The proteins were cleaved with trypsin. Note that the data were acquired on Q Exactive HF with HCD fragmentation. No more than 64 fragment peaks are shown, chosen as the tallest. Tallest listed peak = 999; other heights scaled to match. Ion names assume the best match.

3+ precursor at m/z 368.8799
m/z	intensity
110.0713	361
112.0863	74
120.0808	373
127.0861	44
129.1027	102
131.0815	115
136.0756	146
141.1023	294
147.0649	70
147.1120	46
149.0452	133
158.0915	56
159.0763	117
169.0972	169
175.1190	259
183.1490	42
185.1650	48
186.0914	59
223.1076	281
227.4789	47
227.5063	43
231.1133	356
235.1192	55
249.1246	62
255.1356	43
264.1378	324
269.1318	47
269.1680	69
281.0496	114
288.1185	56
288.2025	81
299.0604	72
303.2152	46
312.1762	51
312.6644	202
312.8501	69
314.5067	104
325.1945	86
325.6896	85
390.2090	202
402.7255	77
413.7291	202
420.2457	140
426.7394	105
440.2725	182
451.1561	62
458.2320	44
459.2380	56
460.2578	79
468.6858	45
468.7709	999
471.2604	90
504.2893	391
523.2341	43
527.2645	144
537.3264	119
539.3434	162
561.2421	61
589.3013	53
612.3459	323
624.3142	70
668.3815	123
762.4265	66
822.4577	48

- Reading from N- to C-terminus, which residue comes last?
  Arginine (R)

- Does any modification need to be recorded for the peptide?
  No, none to report.

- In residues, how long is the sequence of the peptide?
  Residue count: 11.

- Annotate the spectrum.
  [(175.1190, "y1+"), (612.3459, "y6+"), (420.2457, "y8++"), (468.7709, "y9++"), (312.8501, "y9+++"), (504.2893, "y10++"), (169.0972, "b2+"), (158.0915, "y1-NH3+"), (822.4577, "y8-NH3+"), (460.2578, "y9-NH3++"), (141.1023, "a2+"), (112.0863, "Imm-R-NH3")]

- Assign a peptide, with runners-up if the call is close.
    PAPARPPTAAR (confidence 0.90)